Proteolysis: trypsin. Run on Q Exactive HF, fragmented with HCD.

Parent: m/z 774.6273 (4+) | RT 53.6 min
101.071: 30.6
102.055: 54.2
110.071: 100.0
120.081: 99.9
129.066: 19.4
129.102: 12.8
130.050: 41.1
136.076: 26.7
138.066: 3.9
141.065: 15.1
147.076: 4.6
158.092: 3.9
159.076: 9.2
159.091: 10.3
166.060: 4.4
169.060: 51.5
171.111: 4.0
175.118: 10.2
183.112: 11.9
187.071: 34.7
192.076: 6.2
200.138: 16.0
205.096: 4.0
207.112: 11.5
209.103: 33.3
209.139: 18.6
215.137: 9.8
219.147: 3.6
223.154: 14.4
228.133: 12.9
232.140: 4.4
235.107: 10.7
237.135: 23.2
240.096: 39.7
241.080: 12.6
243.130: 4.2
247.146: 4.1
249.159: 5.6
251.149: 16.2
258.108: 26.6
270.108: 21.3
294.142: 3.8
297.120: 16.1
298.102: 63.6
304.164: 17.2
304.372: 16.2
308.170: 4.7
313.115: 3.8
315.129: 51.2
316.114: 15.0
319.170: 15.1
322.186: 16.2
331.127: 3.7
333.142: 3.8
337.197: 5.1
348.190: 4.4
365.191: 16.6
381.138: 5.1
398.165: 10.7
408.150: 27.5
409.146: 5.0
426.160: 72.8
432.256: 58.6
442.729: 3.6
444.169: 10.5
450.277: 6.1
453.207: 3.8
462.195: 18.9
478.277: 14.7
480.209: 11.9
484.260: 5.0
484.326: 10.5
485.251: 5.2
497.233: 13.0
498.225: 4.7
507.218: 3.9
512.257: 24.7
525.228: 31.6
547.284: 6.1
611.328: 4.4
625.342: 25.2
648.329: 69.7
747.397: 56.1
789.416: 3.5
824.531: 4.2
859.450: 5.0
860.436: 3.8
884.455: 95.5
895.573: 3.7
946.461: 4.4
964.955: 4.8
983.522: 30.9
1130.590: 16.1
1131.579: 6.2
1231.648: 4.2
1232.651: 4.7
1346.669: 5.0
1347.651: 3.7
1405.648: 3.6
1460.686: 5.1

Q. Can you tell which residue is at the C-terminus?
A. Arginine, R.

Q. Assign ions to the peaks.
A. 101.071 immonium Q, 102.055 a1, 110.071 immonium H, 120.081 immonium F, 136.076 immonium Y, 158.092 y1-NH3, 159.076 a2, 169.060 b2-H2O, 171.111 internal VA, 175.118 y1, 187.071 b2, 200.138 internal QV-CO, 205.096 internal FG, 207.112 internal YA-CO, 209.103 internal AH, 209.139 internal VH-CO, 223.154 internal HI-CO, 228.133 internal QV, 232.140 y2, 235.107 internal YA, 237.135 internal VH, 240.096 internal EQ-H2O, 251.149 internal HI, 258.108 internal EQ, 297.120 internal GEQ-H2O, 298.102 b3-H2O, 304.164 internal VFG, 308.170 internal VAH, 315.129 internal GEQ, 316.114 b3, 319.170 y3, 322.186 internal AHI, 348.190 internal IYA, 365.191 y7-H2O^2, 426.160 b4-H2O, 432.256 y4, 442.729 y8^2, 444.169 b4, 453.207 internal HVTD, 485.251 internal AHIY, 525.228 b5-H2O, 547.284 y5, 648.329 y6, 747.397 y7, 884.455 y8, 964.955 y17^2, 983.522 y9, 1130.590 y10, 1231.648 y11, 1232.651 y11 13C, 1346.669 y12

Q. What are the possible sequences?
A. EGEQVFGVAHIYASFNDTFVHVTDLSGR (99%)

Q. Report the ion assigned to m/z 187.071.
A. For m/z 187.071, the assignment is b2: the first 2 residues (EG), charge 1+.

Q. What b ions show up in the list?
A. b2, b3 and b4.

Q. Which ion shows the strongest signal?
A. The peak at m/z 110.071 is the ion immonium H, which here means the immonium ion of histidine.

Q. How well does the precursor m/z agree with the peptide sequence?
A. The error is +0.5 ppm, given a calculated m/z of 774.6269.